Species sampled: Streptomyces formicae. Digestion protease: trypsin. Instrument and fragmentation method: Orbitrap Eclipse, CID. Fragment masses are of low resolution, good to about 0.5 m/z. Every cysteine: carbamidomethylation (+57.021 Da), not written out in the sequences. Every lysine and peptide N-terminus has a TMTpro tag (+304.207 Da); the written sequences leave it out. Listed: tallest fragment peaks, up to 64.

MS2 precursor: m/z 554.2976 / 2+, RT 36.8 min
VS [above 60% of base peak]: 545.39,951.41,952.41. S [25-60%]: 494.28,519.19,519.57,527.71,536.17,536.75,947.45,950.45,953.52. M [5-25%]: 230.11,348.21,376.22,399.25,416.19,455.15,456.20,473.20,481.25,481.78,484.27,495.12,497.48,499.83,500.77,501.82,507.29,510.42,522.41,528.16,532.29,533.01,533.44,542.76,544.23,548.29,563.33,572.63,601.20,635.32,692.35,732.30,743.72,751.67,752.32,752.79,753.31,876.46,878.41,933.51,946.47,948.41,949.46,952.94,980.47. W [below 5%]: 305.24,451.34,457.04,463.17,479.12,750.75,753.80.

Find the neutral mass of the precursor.
From (m/z − 1.00728) × 2 we get 1106.581 Da.

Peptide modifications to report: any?
The answer is no.

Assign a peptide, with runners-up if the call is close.
AMGAGPSGR - confident

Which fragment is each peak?
416.19 → y4
473.20 → y5
544.23 → y6
601.20 → y7
732.30 → y8
376.22 → b1
507.29 → b2
635.32 → b4
692.35 → b5
876.46 → b7
933.51 → b8
399.25 → y4-NH3
455.15 → y5-H2O
456.20 → y5-NH3
348.21 → a1
536.17 → a3
545.39 → precursor-H2O²⁺

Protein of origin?
Uncharacterized protein (KY5_4213, A0A291QBZ8), residues 100 to 108.

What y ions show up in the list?
y4, y5, y6, y7 and y8.

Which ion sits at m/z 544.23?
m/z 544.23 represents y6, namely the last 6 residues (AGPSGR), charge 1+.